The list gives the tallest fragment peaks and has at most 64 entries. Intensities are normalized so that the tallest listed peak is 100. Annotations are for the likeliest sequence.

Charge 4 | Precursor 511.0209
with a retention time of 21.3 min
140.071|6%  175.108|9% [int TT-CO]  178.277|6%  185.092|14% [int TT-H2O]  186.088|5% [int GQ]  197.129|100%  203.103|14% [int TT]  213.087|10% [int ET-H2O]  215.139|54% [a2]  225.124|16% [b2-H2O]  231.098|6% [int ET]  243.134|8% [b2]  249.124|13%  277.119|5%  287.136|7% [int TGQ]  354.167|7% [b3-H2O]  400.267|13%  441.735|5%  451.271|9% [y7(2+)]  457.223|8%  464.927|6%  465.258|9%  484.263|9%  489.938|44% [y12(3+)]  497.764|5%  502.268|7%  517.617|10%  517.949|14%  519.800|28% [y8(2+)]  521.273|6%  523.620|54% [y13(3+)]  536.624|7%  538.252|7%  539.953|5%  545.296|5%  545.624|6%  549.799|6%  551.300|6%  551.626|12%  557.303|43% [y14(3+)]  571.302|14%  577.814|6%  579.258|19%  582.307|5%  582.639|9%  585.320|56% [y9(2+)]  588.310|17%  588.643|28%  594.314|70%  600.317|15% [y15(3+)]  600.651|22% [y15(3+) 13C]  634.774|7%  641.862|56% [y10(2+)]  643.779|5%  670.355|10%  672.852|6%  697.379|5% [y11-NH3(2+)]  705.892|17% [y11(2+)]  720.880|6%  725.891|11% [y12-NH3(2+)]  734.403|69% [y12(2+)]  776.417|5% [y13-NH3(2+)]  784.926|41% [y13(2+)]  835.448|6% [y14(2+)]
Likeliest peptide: EIETTGQIMHRAENRKK
Reliability: low, 50%
Other possibilities: ELETTGQIMHRAENRKK - low, 50%
I/L variants: identical fragment masses.

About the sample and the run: Species listed for the study: Homo sapiens and Mus musculus. The sample: genotype: JMJD5 catalytically dead mutant. Enzyme: trypsin. Note that the data were acquired on Orbitrap Fusion Lumos with HCD fragmentation.